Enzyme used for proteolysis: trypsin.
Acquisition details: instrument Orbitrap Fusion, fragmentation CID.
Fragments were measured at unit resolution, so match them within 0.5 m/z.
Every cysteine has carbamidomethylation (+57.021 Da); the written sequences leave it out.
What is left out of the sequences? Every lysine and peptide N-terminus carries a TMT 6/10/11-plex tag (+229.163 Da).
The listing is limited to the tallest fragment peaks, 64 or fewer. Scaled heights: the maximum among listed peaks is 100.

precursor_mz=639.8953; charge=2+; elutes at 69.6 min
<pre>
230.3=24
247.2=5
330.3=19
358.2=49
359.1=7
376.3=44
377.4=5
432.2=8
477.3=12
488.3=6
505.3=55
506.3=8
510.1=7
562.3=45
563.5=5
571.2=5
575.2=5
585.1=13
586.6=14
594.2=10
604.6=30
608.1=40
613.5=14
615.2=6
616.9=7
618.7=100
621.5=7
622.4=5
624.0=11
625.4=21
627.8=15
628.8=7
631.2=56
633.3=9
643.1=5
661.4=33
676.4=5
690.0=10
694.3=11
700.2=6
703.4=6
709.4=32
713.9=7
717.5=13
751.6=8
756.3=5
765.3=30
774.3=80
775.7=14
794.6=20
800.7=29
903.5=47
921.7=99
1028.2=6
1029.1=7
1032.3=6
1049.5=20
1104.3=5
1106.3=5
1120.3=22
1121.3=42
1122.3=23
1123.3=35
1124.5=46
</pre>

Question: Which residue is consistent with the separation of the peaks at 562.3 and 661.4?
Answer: The distance between the peaks is 99.1, which fits the residue mass of valine (V), 99.1.

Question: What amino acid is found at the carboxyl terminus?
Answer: It is lysine (K).

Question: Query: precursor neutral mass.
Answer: Mass (neutral) 1277.776 Da, computed as (m/z − 1.00728) × 2.

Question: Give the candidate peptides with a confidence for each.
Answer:
1. QFGVLEK: 99%

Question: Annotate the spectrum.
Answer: 330.3: a1, 358.2: b1, 359.1: b1 isotope, 376.3: y1, 377.4: y1 isotope, 477.3: a2, 505.3: y2 or b2, 562.3: b3, 631.2: p-H2O++, 661.4: b4, 717.5: y4, 774.3: y5 or b5, 903.5: b6, 921.7: y6

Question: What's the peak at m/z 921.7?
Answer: At m/z 921.7: y6, corresponding to the last 6 residues (FGVLEK), charge 1+.